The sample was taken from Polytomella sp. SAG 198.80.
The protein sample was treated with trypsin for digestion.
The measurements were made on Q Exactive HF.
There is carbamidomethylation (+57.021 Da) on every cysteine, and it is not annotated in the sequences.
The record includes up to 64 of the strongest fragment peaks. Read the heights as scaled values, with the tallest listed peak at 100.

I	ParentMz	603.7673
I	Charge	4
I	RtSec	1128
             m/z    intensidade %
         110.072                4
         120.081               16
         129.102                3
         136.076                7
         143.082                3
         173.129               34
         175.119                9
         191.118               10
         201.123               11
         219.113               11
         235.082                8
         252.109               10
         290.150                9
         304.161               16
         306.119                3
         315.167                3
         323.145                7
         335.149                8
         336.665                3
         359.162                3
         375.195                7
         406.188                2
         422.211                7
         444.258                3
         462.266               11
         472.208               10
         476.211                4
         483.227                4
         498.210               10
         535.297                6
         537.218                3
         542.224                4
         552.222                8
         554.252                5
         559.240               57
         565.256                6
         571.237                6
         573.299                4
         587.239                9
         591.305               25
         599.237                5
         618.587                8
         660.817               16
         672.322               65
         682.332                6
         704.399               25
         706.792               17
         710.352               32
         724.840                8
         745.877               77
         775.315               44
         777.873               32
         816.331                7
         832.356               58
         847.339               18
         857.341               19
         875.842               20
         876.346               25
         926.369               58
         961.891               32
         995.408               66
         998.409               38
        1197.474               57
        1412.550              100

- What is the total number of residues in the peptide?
  23 residues in total.

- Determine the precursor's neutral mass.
  The neutral mass is 2411.040 Da, from (m/z − 1.00728) × 4.

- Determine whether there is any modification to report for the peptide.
  Modifications to report: none.

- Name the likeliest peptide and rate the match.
  SIFAAATGGSHGSASDYCLSHCR
Reliability: very high
Other contenders: n/a

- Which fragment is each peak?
  H immonium 110.072 | F immonium 120.081 | Y immonium 136.076 | int AA 143.082 | a2 173.129 | y1 175.119 | int FA-CO 191.118 | b2 201.123 | int FA 219.113 | int FAA 290.150 | int AAAT 315.167 | y2 335.149 | y5++ 336.665 | y3 472.208 | y7++ 498.210 | y4 559.240 | y9++ 599.237 | y5 672.322 | y12++ 706.792 | y13++ 775.315 | y6 832.356 | y15++ 847.339 | y16++ 875.842 | y16++ isotope 876.346 | y17++ 926.369 | y18++ 961.891 | y7 995.408 | y9 1197.474 | y12 1412.550

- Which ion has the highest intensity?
  m/z 1412.550 corresponds to y12, i.e. the last 12 residues (GSASDYCLSHCR), charge 1+.